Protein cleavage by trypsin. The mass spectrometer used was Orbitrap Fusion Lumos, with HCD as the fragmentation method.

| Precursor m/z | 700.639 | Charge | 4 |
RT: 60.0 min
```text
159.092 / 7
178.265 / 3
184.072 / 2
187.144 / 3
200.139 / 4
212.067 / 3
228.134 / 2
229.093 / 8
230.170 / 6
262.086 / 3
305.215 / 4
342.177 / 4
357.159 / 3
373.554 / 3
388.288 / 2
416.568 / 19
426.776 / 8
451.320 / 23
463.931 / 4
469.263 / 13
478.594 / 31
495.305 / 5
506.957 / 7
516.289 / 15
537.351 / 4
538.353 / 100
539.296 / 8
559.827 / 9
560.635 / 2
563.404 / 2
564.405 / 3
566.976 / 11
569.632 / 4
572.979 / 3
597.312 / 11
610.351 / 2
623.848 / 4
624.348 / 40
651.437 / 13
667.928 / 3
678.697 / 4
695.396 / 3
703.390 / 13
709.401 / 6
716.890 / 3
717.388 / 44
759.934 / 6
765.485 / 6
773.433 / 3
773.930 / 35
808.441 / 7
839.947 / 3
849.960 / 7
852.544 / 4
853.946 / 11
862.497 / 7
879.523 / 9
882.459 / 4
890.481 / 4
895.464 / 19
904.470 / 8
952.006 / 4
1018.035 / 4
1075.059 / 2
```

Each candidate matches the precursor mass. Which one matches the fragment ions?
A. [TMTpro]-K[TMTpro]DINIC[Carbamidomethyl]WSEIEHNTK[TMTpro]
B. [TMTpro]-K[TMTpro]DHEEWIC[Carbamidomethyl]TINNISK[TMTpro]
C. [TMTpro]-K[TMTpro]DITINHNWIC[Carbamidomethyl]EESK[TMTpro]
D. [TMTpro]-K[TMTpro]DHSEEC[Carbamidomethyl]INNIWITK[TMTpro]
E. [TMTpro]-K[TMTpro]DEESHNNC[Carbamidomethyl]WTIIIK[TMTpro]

Chosen: B ([TMTpro]-K[TMTpro]DHEEWIC[Carbamidomethyl]TINNISK[TMTpro]). Matching the b and y ions to the spectrum gives 3 for A, 21 for B, 4 for C, 4 for D and 4 for E.

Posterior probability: 99%
Identified fragments:
  538.35 y2
  717.39 b6++
  624.35 b5++
  773.93 b7++
  478.59 b6+++
  451.32 y1
  895.46 b9-H2O++
  416.57 b5+++
  516.29 b7+++
  651.44 y3
  853.95 b8++
  559.83 b4++
  879.52 y5
  904.47 b9++
  426.78 b2++
  229.09 int NN
  159.09 imm W
  862.50 y5-NH3
  765.49 y4
  495.31 b3++
  569.63 b8+++
  200.14 int IN-CO
  852.54 b2
  1018.04 b11++
  952.01 b10-H2O++
  305.22 whole tag
  342.18 int INN
  373.55 b4+++
  262.09 int C[Carbamidomethyl]T
  228.13 int IN
  1075.06 b12++